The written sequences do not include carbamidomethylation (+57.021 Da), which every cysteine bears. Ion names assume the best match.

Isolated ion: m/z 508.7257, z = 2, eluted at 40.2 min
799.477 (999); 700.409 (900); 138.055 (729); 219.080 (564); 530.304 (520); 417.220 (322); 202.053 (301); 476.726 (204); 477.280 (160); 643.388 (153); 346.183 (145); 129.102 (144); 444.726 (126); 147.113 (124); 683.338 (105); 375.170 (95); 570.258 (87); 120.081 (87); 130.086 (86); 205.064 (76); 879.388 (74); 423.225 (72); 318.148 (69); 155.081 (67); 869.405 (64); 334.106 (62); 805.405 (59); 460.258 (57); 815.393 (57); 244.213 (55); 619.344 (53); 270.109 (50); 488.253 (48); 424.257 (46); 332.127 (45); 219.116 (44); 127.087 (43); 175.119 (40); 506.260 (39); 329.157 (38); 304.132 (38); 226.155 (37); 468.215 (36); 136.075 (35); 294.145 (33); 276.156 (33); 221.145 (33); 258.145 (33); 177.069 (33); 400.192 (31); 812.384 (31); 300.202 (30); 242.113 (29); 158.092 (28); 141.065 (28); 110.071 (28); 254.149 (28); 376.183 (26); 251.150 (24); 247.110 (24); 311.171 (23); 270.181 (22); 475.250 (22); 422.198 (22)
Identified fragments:
* 147.113 = y1
* 276.156 = y2
* 423.225 = y3
* 570.258 = y4
* 683.338 = y5
* 812.384 = y6
* 869.405 = y7
* 205.064 = b2
* 334.106 = b3
* 129.102 = y1-H2O
* 130.086 = y1-NH3
* 258.145 = y2-H2O
* 506.260 = y4-CH4SO
* 619.344 = y5-CH4SO
* 805.405 = y7-CH4SO
* 141.065 = b2-CH4SO
* 270.109 = b3-CH4SO
* 177.069 = a2
* 476.726 = parent-CH4SO^2
* 120.081 = immonium F
Sequence: M[Oxidation]GEIM[Oxidation]FEK
Certainty: strong, 90%
Calculated mass: 1015.4355 Da | Matched intensity: 19% | Backbone bonds with an ion: 7 of 7 | Source protein: Actin-related protein 2 (EHI_111050, C4M5I6) | Residues: 117-124 | Species: Entamoeba histolytica | Stretches of unproven order: none
Probable second peptide in the scan: AM[Oxidation]VGIIAGGGR, charge 2, m/z 509.28; its peaks: y1 175.119, b2 219.080, b3 318.148, y4 346.183, b4 375.170, y5 417.220, b5 488.253, y6 530.304, y7 643.388, y8 700.409, y9 799.477

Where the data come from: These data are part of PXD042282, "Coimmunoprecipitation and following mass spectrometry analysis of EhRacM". Sample species: Entamoeba histolytica HM-1:IMSS. Sample conditions: strain: HM-1:IMSS; material: trophozoites; genotype: HA-EhRacM overexpression; treatment: DSP crosslinking; medium: BIS medium; extract: anti-HA co-immunoprecipitation eluate. Digestion protease: trypsin. Acquisition was done on Orbitrap Fusion Lumos.